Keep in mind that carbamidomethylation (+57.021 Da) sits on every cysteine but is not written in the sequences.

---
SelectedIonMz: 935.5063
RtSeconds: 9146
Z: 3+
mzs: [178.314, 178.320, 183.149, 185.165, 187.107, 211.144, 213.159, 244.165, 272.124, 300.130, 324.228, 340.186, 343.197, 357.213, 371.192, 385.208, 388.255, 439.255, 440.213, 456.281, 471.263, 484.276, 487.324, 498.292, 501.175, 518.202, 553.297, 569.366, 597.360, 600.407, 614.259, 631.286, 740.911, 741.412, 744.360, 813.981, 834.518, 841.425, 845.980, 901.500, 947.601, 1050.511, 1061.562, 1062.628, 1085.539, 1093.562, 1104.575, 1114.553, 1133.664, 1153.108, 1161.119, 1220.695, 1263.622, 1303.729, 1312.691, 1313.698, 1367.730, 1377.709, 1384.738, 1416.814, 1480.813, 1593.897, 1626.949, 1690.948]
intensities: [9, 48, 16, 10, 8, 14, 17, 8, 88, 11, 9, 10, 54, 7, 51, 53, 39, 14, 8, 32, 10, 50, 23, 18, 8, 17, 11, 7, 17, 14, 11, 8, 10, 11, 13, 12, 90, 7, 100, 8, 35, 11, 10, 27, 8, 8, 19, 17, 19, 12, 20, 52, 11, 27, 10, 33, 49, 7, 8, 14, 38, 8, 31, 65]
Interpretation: VGDVILSMNGQPIIM(+15.99)SADLPHLVGALK
How sure: 0.99
Share of listed intensity explained: 79% | Bond coverage: 16 of 26 | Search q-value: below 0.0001
Explained peaks: y4+ = 388.255 | y5+ = 487.324 | y5++ = 244.165 | y6+ = 600.407 | y8+ = 834.518 | y9+ = 947.601 | y10+ = 1062.628 | y11+ = 1133.664 | y12+ = 1220.695 | y13+ = 1367.730 | y14+ = 1480.813 | y14++ = 740.911 | y15+ = 1593.897 | y16+ = 1690.948 | y16++ = 845.980 | y21++ = 1104.575 | y22++ = 1161.119 | b3+ = 272.124 | b4+ = 371.192 | b5+ = 484.276 | b6+ = 597.360 | b11+ = 1114.553 | y13-CH4SO+ = 1303.729 | y14-CH4SO+ = 1416.814 | y16-CH4SO+ = 1626.949 | y16-CH4SO++ = 813.981 | y17-NH3++ = 901.500 | a4+ = 343.197 | a5+ = 456.281 | a6+ = 569.366 | PI-CO internal = 183.149 | VI-CO internal = 185.165 | PI internal = 211.144 | VI internal = 213.159 | NGQ internal = 300.130 | PII internal = 324.228 | GDVI internal = 385.208 | PIIM(+15.99) internal = 471.263 | y14++ iso1 = 741.412

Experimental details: The study asks whether a non-polymerizing form of uromodulin that keeps the external hydrophobic patch (THP+EHP) exists in urine and serum. Uromodulin was immunoprecipitated from human urine (after removing polymerizing THP) or from serum and digested with trypsin or chymotrypsin to map its C terminus by LC-MS/MS with different fragmentation modes. The peptides come from proteins digested with trypsin. Fragmentation: HCD.